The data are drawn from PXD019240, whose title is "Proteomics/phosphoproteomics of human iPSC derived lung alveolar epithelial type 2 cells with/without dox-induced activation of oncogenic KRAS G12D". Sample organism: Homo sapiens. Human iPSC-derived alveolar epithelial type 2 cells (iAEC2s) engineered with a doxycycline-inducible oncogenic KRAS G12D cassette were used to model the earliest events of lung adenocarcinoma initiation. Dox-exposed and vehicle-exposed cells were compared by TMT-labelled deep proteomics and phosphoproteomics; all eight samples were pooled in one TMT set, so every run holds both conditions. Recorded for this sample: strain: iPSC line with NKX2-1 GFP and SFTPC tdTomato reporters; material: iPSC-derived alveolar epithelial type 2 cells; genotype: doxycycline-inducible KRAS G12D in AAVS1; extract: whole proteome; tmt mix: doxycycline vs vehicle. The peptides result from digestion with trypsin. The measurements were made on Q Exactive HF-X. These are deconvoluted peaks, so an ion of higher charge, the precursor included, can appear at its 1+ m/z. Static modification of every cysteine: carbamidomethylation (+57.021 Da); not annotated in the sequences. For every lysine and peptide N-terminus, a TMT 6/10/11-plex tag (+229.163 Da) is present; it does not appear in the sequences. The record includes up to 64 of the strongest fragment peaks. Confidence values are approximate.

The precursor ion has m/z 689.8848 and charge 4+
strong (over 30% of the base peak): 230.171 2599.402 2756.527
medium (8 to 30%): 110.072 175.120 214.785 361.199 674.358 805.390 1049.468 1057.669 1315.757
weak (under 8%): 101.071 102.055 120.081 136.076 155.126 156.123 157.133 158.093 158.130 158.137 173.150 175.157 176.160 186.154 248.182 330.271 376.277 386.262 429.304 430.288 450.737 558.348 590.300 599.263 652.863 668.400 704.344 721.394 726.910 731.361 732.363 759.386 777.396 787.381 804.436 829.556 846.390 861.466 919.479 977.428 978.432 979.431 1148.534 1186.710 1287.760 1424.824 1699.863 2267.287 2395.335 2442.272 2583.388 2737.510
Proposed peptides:
#1 LKELDEEHSQELKEWR (prob. 99%)
Mods: only the fixed ones
Calculated monoisotopic mass: 2755.5113 Da
Intensity explained: 51%
Bond coverage: 8 of 15
Protein match: STE20-like serine/threonine-protein kinase (SLK, Q9H2G2)
Location: 1164-1179
Species: Homo sapiens
Measured neutral mass: 2755.510 Da
Assignments: imm Q = 101.071, imm E = 102.055, imm H = 110.072, y1-NH3 = 158.093, y1 = 175.120, tag ion = 230.171, y2 = 361.199, y8++ = 652.863, y9++ = 721.394, b8++ = 726.910, y10-NH3++ = 777.396, b3 = 829.556, b5 = 1057.669, b6 = 1186.710, a7 = 1287.760, b7 = 1315.757, y11 = 1699.863, b13 = 2267.287, p = 2756.527